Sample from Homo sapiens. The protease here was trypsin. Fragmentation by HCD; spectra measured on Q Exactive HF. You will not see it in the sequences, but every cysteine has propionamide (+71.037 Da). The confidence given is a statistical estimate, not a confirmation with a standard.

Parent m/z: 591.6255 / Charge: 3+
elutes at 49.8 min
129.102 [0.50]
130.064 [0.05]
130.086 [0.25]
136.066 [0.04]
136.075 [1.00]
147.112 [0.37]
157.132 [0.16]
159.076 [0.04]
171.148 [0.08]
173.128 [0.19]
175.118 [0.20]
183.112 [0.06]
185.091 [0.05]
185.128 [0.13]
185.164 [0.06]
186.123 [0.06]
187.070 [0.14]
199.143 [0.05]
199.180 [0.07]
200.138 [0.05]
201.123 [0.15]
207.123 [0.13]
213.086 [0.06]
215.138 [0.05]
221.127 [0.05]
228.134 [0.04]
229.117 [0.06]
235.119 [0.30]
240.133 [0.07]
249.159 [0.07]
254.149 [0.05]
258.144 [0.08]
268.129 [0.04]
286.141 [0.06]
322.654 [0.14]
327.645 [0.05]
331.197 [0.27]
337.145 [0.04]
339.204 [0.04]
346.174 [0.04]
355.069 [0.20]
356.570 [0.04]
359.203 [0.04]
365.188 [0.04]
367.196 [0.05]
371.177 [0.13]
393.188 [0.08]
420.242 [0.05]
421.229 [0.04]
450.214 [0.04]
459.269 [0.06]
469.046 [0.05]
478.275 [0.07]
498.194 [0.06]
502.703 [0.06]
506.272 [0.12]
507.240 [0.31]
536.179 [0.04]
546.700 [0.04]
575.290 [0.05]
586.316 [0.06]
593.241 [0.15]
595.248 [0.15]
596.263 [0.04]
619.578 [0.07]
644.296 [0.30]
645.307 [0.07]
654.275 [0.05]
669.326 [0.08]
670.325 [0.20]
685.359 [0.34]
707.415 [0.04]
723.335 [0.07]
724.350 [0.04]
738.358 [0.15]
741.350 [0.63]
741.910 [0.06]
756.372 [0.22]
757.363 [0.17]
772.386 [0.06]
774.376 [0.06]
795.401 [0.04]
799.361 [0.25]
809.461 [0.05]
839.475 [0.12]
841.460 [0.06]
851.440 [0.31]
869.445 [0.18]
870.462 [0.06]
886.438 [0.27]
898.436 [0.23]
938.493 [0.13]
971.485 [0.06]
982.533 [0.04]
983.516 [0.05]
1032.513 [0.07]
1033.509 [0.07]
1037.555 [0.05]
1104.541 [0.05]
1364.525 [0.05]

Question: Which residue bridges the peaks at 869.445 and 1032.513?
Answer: The gap is 163.068, which matches tyrosine (Y), residue mass 163.063.

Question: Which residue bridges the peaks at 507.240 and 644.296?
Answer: Gap: 137.056 | Match: histidine (H) | Residue mass: 137.059

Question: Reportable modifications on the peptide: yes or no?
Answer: No, none.

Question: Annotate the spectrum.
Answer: 147.112 y1, 450.214 y4, 507.240 y5, 644.296 y6, 322.654 y6^2, 741.350 y7, 371.177 y7^2, 1104.541 y10, 159.076 b2, 393.188 b4, 506.272 b5, 669.326 b6, 756.372 b7, 869.445 b8, 1032.513 b9, 129.102 y1-H2O, 130.086 y1-NH3, 723.335 y7-H2O, 738.358 b7-H2O, 851.440 b8-H2O, 228.134 a3, 478.275 a5, 595.248 internal PHGSTD, 136.075 immonium Y, 1033.509 b9+i

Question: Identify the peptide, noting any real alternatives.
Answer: TGPHLYSIYPHGSTDK (prob. 0.99)

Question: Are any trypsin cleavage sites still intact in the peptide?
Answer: No missed sites.